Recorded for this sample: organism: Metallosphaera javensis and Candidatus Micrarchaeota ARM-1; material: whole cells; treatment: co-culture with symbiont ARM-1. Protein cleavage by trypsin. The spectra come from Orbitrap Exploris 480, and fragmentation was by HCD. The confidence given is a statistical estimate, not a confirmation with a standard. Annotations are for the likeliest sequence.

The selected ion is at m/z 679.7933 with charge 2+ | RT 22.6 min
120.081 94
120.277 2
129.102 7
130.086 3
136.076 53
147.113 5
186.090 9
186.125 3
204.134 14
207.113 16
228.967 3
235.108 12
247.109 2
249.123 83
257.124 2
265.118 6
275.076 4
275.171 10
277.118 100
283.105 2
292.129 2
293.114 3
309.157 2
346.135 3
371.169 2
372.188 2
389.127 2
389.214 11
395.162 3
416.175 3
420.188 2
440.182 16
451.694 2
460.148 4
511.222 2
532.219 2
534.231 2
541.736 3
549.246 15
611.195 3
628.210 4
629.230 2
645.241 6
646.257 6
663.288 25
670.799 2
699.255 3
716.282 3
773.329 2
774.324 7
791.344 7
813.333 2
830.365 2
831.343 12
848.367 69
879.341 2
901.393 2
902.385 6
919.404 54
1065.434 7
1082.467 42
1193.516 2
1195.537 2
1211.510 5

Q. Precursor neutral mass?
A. 1357.572 Da, found by subtracting 1.00728 from the m/z and multiplying the difference by 2.

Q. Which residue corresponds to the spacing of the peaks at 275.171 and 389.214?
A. The gap comes to 114.043. The residue that fits is asparagine (N), residue mass 114.043.

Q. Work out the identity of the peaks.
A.
mz,ion
147.113,y1 +K
204.134,y2 +G
275.171,y3 +A
389.214,y4 +N
549.246,y5 +C(+57.02)
663.288,y6 +N
791.344,y7 +Q
848.367,y8 +G
919.404,y9 +A
1082.467,y10 +Y
541.736,y10^2+
1211.510,y11 +E
277.118,b2 +FE
440.182,b3 +Y
511.222,b4 +A
129.102,y1-18
130.086,y1-17
186.125,y2-18
372.188,y4-17
532.219,y5-17
646.257,y6-17
774.324,y7-17
831.343,y8-17
416.175,y8-17^2+
902.385,y9-17
451.694,y9-17^2+
1065.434,y10-17
249.123,a2
207.113,internal-YA-28
235.108,internal-YA
257.124,internal-AGQ
265.118,internal-EY-28
292.129,internal-YAG
293.114,internal-EY
371.169,internal-AGQN
389.127,internal-NC(+57.02)N
420.188,internal-YAGQ
120.081,F immonium
136.076,Y immonium

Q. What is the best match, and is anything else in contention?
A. FEYAGQNC(+57.02)NAGK [99%]

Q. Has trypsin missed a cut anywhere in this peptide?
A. Missed cleavages: none.

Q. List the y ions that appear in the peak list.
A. y1, y2, y3, y4, y5, y6, y7, y8, y9, y10 and y11.